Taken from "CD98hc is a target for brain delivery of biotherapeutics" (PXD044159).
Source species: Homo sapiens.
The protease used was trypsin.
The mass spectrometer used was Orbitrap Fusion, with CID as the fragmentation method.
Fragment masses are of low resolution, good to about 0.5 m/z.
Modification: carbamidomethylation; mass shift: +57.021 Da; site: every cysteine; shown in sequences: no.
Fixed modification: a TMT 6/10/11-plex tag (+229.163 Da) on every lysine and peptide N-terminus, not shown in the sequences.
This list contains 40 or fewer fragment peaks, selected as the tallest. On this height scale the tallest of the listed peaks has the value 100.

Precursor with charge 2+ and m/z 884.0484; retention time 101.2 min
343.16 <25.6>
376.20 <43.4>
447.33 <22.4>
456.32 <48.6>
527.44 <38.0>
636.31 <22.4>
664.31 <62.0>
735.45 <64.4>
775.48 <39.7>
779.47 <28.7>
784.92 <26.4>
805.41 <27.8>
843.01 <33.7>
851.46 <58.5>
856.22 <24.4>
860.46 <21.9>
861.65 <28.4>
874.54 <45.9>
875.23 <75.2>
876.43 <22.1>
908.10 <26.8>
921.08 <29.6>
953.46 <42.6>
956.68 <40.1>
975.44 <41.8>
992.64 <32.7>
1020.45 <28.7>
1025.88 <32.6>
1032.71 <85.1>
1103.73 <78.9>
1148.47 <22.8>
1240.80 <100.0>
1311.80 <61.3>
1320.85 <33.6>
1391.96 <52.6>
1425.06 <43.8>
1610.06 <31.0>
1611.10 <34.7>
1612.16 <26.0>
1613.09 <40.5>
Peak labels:
343.16 b(1)
376.20 y(1)
447.33 y(2)
456.32 b(2)
527.44 b(3)
636.31 a(4)
664.31 b(4)
735.45 b(5)
775.48 y(5)
861.65 b(7)-H2O
875.23 precursor-H2O(2+)
975.44 y(7)
992.64 b(8)
1032.71 y(8)
1103.73 y(9)
1240.80 y(10)
1311.80 y(11)
1320.85 b(11)
1391.96 b(12)
1425.06 y(12)
Candidates, best first:
1) LIAHAGSLTNLAK [99%]
PTMs: only the fixed ones | Elemental formula: C74[13C]8H141N19[15N]2O21 | Mass error: +0.1 ppm | Cleavages seen: 9 of 12 | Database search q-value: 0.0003 | Protein: Nucleolar protein 56 (NOP56, O00567) | Protein's organism: Homo sapiens | Precursor neutral mass: 1766.082 Da | Stretches of unproven order: S7-L8, T9-L11